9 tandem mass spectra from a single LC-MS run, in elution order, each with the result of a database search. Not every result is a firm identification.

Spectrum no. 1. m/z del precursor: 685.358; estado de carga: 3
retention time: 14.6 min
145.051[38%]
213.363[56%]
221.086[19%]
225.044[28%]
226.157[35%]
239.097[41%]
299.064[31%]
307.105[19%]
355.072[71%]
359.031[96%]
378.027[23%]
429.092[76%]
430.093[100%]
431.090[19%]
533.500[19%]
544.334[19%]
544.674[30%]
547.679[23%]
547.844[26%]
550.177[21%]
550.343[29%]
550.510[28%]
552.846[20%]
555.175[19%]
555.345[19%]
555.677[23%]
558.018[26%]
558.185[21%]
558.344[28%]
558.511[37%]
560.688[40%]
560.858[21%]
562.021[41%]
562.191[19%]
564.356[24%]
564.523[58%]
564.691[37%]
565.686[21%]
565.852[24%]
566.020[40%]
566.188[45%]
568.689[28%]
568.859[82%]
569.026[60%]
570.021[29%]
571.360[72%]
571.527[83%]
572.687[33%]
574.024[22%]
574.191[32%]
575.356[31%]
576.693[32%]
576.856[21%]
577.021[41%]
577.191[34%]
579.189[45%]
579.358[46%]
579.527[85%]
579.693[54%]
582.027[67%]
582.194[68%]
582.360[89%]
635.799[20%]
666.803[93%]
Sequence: none found
Measured neutral mass: 2053.052 Da

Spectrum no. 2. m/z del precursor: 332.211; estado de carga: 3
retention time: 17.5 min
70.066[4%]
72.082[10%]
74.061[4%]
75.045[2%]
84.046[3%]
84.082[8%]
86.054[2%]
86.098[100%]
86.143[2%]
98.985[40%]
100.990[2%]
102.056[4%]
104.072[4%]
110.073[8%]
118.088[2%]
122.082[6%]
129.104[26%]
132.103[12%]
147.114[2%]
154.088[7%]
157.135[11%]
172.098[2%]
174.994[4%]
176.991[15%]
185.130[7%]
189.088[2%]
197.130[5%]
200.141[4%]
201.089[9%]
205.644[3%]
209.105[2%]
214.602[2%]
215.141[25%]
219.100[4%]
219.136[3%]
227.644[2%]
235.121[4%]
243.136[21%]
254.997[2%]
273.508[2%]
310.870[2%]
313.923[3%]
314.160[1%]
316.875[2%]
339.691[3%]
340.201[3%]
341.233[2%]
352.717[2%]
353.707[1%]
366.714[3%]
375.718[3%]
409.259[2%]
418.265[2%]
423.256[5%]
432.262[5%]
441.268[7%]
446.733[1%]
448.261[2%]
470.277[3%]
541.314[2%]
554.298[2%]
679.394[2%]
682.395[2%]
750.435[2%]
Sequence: LAKKPHTSL (90%)
Modifications: none; Formula: C45H79N13O12; Explained intensity: 41%; Backbone bonds with an ion: 6 of 8; Protein's organism: Homo sapiens; Measured neutral mass: 993.611 Da; Order not fixed by the main ion series: P5-T7
Peaks accounted for:
70.066[4%] "P immonium"
72.082[10%] "?"
74.061[4%] "T immonium"
75.045[2%] "?"
84.046[3%] "?"
84.082[8%] "K-NH3 immonium"
86.054[2%] "?"
86.098[100%] "L/I immonium"
86.143[2%] "?"
98.985[40%] "?"
100.990[2%] "?"
102.056[4%] "?"
104.072[4%] "?"
110.073[8%] "H immonium"
118.088[2%] "?"
122.082[6%] "?"
129.104[26%] "?"
132.103[12%] "y1"
147.114[2%] "?"
154.088[7%] "?"
157.135[11%] "a2"
172.098[2%] "?"
174.994[4%] "?"
176.991[15%] "?"
185.130[7%] "b2"
189.088[2%] "?"
197.130[5%] "?"
200.141[4%] "?"
201.089[9%] "?"
205.644[3%] "?"
209.105[2%] "?"
214.602[2%] "?"
215.141[25%] "?"
219.100[4%] "?"
219.136[3%] "y2"
227.644[2%] "?"
235.121[4%] "?"
243.136[21%] "?"
254.997[2%] "?"
273.508[2%] "?"
310.870[2%] "?"
313.923[3%] "?"
314.160[1%] "?"
316.875[2%] "?"
339.691[3%] "?"
340.201[3%] "?"
341.233[2%] "?"
352.717[2%] "?"
353.707[1%] "?"
366.714[3%] "?"
375.718[3%] "?"
409.259[2%] "?"
418.265[2%] "?"
423.256[5%] "b8-H2O^2"
432.262[5%] "b8^2"
441.268[7%] "y8^2"
446.733[1%] "?"
448.261[2%] "?"
470.277[3%] "?"
541.314[2%] "?"
554.298[2%] "y5"
679.394[2%] "?"
682.395[2%] "y6"
750.435[2%] "?"

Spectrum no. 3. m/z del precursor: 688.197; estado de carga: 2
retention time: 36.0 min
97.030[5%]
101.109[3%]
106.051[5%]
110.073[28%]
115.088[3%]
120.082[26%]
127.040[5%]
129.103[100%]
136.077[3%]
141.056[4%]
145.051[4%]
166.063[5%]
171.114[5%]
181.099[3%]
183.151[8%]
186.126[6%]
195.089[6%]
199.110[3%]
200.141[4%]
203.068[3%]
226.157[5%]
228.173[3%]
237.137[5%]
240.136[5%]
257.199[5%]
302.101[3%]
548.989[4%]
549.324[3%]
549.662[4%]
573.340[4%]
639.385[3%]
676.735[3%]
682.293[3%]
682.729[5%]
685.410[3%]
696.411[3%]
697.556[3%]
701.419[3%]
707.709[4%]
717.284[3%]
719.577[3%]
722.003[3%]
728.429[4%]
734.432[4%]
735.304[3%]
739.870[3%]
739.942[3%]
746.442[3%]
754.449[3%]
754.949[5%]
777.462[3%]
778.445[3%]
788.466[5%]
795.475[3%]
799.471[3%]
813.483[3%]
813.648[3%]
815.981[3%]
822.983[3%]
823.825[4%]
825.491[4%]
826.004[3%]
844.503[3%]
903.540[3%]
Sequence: none found
Measured neutral mass: 1374.379 Da

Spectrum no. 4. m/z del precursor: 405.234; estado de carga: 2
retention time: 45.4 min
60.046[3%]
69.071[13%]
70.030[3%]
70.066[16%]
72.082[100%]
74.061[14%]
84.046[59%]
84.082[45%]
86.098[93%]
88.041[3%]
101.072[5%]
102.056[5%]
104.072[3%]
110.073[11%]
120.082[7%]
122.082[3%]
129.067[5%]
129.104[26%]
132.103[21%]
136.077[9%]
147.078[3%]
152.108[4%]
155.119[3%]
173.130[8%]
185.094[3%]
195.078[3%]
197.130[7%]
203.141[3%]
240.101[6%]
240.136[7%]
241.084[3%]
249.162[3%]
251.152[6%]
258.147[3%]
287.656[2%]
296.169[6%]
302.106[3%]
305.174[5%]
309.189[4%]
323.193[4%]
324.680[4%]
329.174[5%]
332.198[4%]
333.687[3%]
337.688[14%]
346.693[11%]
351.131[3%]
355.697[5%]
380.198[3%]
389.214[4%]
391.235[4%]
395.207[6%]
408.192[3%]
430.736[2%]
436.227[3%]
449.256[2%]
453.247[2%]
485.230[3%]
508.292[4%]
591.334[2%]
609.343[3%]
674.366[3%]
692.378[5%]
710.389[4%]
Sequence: unknown
Measured neutral mass: 808.453 Da

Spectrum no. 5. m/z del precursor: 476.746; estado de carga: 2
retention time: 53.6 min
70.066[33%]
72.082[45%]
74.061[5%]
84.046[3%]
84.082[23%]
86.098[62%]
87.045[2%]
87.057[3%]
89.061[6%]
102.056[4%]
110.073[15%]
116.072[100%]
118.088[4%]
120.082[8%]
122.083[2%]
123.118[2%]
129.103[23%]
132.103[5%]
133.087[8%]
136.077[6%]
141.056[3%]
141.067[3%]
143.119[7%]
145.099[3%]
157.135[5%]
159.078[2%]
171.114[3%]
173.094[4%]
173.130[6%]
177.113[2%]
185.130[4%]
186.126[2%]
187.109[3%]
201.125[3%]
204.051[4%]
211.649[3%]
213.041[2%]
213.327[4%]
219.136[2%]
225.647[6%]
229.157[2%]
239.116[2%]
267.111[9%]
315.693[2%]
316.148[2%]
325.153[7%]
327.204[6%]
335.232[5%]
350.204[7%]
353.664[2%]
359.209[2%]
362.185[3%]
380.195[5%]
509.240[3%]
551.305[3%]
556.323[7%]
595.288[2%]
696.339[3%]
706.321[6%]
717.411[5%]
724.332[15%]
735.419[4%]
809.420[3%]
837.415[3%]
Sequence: HEIEGTGLP (85%)
Modifications: none; Formula: C41H65N11O15; Explained intensity: 56%; Backbone bonds with an ion: 5 of 8; Protein's organism: Homo sapiens; Measured neutral mass: 951.477 Da; Order not fixed by the main ion series: H1-E2, G5-G7
Peaks accounted for:
70.066[33%] "P immonium"
72.082[45%] "?"
74.061[5%] "T immonium"
84.046[3%] "E-H2O immonium"
84.082[23%] "?"
86.098[62%] "L/I immonium"
87.045[2%] "?"
87.057[3%] "?"
89.061[6%] "?"
102.056[4%] "E immonium"
110.073[15%] "H immonium"
116.072[100%] "y1"
118.088[4%] "?"
120.082[8%] "?"
122.083[2%] "?"
123.118[2%] "?"
129.103[23%] "?"
132.103[5%] "?"
133.087[8%] "?"
136.077[6%] "?"
141.056[3%] "?"
141.067[3%] "internal GT-H2O"
143.119[7%] "internal GL-CO"
145.099[3%] "?"
157.135[5%] "?"
159.078[2%] "internal GT"
171.114[3%] "internal GL"
173.094[4%] "?"
173.130[6%] "?"
177.113[2%] "?"
185.130[4%] "?"
186.126[2%] "?"
187.109[3%] "?"
201.125[3%] "?"
204.051[4%] "?"
211.649[3%] "?"
213.041[2%] "?"
213.327[4%] "?"
219.136[2%] "?"
225.647[6%] "?"
229.157[2%] "y2"
239.116[2%] "a2"
267.111[9%] "b2"
315.693[2%] "?"
316.148[2%] "?"
325.153[7%] "b6-H2O^2"
327.204[6%] "?"
335.232[5%] "?"
350.204[7%] "?"
353.664[2%] "b7-H2O^2"
359.209[2%] "?"
362.185[3%] "b3-H2O"
380.195[5%] "b3"
509.240[3%] "b4"
551.305[3%] "?"
556.323[7%] "?"
595.288[2%] "?"
696.339[3%] "a7"
706.321[6%] "b7-H2O"
717.411[5%] "?"
724.332[15%] "b7"
735.419[4%] "?"
809.420[3%] "a8"
837.415[3%] "b8"

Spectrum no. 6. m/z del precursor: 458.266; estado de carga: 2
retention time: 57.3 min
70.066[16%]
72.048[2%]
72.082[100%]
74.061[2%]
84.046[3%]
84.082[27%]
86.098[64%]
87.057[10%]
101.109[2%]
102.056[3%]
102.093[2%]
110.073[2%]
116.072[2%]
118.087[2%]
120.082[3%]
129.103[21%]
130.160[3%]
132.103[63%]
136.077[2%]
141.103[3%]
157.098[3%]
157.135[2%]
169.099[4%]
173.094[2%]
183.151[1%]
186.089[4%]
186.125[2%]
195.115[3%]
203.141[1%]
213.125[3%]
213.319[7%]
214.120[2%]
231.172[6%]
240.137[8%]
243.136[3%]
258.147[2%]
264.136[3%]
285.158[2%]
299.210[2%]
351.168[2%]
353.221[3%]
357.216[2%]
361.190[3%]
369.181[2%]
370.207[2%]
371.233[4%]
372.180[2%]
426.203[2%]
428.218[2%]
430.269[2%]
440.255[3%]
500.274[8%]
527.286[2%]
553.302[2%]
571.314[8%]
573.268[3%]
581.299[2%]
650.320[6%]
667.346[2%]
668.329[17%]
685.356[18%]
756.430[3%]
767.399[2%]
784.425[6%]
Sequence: KELEANVL (95%)
Modifications: none; Formula: C40H70N10O14; Explained intensity: 76%; Backbone bonds with an ion: 6 of 7; Protein's organism: Homo sapiens; Measured neutral mass: 914.517 Da; Order not fixed by the main ion series: K1-E2
Peaks accounted for:
70.066[16%] "?"
72.048[2%] "?"
72.082[100%] "V immonium"
74.061[2%] "?"
84.046[3%] "E-H2O immonium"
84.082[27%] "K-NH3 immonium"
86.098[64%] "L/I immonium"
87.057[10%] "N immonium"
101.109[2%] "a1"
102.056[3%] "E immonium"
102.093[2%] "?"
110.073[2%] "?"
116.072[2%] "?"
118.087[2%] "?"
120.082[3%] "?"
129.103[21%] "?"
130.160[3%] "?"
132.103[63%] "y1"
136.077[2%] "?"
141.103[3%] "?"
157.098[3%] "?"
157.135[2%] "?"
169.099[4%] "?"
173.094[2%] "?"
183.151[1%] "?"
186.089[4%] "internal AN"
186.125[2%] "internal NV-CO"
195.115[3%] "?"
203.141[1%] "?"
213.125[3%] "?"
213.319[7%] "?"
214.120[2%] "internal NV"
231.172[6%] "y2"
240.137[8%] "b2-H2O"
243.136[3%] "internal EL"
258.147[2%] "b2"
264.136[3%] "?"
285.158[2%] "internal ANV"
299.210[2%] "?"
351.168[2%] "?"
353.221[3%] "b3-H2O"
357.216[2%] "?"
361.190[3%] "?"
369.181[2%] "?"
370.207[2%] "?"
371.233[4%] "b3"
372.180[2%] "internal ELE"
426.203[2%] "?"
428.218[2%] "internal LEAN"
430.269[2%] "?"
440.255[3%] "?"
500.274[8%] "b4"
527.286[2%] "y5-H2O"
553.302[2%] "b5-H2O"
571.314[8%] "b5"
573.268[3%] "?"
581.299[2%] "?"
650.320[6%] "?"
667.346[2%] "b6-H2O"
668.329[17%] "b6-NH3"
685.356[18%] "b6"
756.430[3%] "a7"
767.399[2%] "b7-NH3"
784.425[6%] "b7"

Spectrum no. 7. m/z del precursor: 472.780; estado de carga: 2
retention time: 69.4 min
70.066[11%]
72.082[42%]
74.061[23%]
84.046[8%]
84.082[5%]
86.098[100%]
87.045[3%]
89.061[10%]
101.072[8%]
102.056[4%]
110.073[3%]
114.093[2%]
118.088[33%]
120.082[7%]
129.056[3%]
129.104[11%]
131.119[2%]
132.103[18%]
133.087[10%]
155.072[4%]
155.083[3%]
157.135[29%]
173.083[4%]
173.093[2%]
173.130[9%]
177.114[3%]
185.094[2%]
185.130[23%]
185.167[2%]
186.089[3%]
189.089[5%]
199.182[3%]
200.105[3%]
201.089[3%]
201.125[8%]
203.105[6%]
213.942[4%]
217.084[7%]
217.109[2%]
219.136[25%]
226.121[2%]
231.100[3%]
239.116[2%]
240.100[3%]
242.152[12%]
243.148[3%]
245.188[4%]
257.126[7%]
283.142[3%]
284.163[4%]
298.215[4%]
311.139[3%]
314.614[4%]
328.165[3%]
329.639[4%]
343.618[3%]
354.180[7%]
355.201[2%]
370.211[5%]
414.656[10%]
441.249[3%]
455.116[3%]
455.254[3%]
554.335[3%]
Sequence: ALIQQATTV (80%)
Measured neutral mass: 943.545 Da
Peaks accounted for:
70.066[11%] "?"
72.082[42%] "V immonium"
74.061[23%] "T immonium"
84.046[8%] "Q-NH3 immonium"
84.082[5%] "?"
86.098[100%] "L/I immonium"
87.045[3%] "?"
89.061[10%] "?"
101.072[8%] "Q immonium"
102.056[4%] "?"
110.073[3%] "?"
114.093[2%] "?"
118.088[33%] "y1"
120.082[7%] "?"
129.056[3%] "?"
129.104[11%] "?"
131.119[2%] "?"
132.103[18%] "?"
133.087[10%] "?"
155.072[4%] "?"
155.083[3%] "internal AT-H2O"
157.135[29%] "a2"
173.083[4%] "?"
173.093[2%] "internal AT"
173.130[9%] "?"
177.114[3%] "?"
185.094[2%] "internal TT-H2O"
185.130[23%] "b2"
185.167[2%] "?"
186.089[3%] "?"
189.089[5%] "?"
199.182[3%] "?"
200.105[3%] "internal QA"
201.089[3%] "?"
201.125[8%] "y2-H2O"
203.105[6%] "internal TT"
213.942[4%] "?"
217.084[7%] "?"
217.109[2%] "?"
219.136[25%] "y2"
226.121[2%] "?"
231.100[3%] "?"
239.116[2%] "?"
240.100[3%] "?"
242.152[12%] "internal IQ"
243.148[3%] "?"
245.188[4%] "?"
257.126[7%] "internal QQ"
283.142[3%] "?"
284.163[4%] "?"
298.215[4%] "b3"
311.139[3%] "?"
314.614[4%] "?"
328.165[3%] "internal QQA"
329.639[4%] "?"
343.618[3%] "?"
354.180[7%] "?"
355.201[2%] "?"
370.211[5%] "internal IQQ"
414.656[10%] "?"
441.249[3%] "internal IQQA"
455.116[3%] "?"
455.254[3%] "?"
554.335[3%] "b5"

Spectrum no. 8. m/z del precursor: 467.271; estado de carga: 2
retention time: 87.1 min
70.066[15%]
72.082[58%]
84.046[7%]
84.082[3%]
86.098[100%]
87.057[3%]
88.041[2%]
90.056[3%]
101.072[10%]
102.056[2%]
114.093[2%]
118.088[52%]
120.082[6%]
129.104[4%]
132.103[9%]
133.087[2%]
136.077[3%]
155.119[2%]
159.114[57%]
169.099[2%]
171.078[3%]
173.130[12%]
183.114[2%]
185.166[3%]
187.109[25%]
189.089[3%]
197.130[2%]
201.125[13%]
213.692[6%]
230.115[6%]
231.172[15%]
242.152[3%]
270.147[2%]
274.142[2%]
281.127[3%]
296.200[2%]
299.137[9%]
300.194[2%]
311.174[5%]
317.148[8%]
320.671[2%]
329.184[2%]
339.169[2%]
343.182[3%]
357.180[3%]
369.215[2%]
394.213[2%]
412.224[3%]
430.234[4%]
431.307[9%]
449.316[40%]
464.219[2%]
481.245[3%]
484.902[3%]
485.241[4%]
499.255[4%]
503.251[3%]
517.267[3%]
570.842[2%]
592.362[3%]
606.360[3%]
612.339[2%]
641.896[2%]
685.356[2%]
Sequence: SVSTQLSLV (90%)
Modifications: none; Formula: C40H72N10O15; Explained intensity: 72%; Backbone bonds with an ion: 5 of 8; Protein's organism: Homo sapiens; Measured neutral mass: 932.527 Da; Order not fixed by the main ion series: S1-V2, T4-Q5, L6-S7
Peaks accounted for:
70.066[15%] "?"
72.082[58%] "V immonium"
84.046[7%] "Q-NH3 immonium"
84.082[3%] "?"
86.098[100%] "L/I immonium"
87.057[3%] "?"
88.041[2%] "?"
90.056[3%] "?"
101.072[10%] "Q immonium"
102.056[2%] "?"
114.093[2%] "?"
118.088[52%] "y1"
120.082[6%] "?"
129.104[4%] "?"
132.103[9%] "?"
133.087[2%] "?"
136.077[3%] "?"
155.119[2%] "?"
159.114[57%] "a2"
169.099[2%] "b2-H2O"
171.078[3%] "internal ST-H2O"
173.130[12%] "internal LS-CO"
183.114[2%] "internal LS-H2O"
185.166[3%] "?"
187.109[25%] "b2"
189.089[3%] "internal ST"
197.130[2%] "?"
201.125[13%] "internal LS"
213.692[6%] "?"
230.115[6%] "internal TQ"
231.172[15%] "y2"
242.152[3%] "internal QL"
270.147[2%] "?"
274.142[2%] "b3"
281.127[3%] "?"
296.200[2%] "?"
299.137[9%] "internal STQ-H2O"
300.194[2%] "y3-H2O"
311.174[5%] "internal QLS-H2O"
317.148[8%] "internal STQ"
320.671[2%] "?"
329.184[2%] "internal QLS"
339.169[2%] "?"
343.182[3%] "?"
357.180[3%] "b4-H2O"
369.215[2%] "?"
394.213[2%] "?"
412.224[3%] "?"
430.234[4%] "internal STQL"
431.307[9%] "?"
449.316[40%] "?"
464.219[2%] "?"
481.245[3%] "?"
484.902[3%] "?"
485.241[4%] "b5-H2O"
499.255[4%] "?"
503.251[3%] "b5"
517.267[3%] "?"
570.842[2%] "?"
592.362[3%] "?"
606.360[3%] "?"
612.339[2%] "?"
641.896[2%] "?"
685.356[2%] "b7-H2O"

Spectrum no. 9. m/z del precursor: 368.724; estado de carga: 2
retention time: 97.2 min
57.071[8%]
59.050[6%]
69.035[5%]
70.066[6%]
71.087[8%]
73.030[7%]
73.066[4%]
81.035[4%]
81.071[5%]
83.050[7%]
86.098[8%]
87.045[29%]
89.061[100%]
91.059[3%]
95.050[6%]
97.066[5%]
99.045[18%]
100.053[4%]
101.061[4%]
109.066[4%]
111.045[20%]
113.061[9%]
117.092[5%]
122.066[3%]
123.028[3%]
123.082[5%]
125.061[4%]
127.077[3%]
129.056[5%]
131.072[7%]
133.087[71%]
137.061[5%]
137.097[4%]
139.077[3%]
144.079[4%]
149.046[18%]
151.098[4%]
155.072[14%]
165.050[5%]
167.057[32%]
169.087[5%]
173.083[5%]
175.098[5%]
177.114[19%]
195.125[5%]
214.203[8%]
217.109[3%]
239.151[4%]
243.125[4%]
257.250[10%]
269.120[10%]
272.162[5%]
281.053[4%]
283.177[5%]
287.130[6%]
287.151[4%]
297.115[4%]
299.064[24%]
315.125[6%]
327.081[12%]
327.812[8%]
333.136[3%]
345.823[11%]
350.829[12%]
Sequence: not identified
Measured neutral mass: 735.433 Da

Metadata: Organism of origin: Homo sapiens. The sample: strain: HAP1; material: cultured cells; extract: HLA class I immunopeptides (W6/32 immunoprecipitation). There was no protease digestion in this experiment. Instrument: Q Exactive HF (fragmentation by HCD).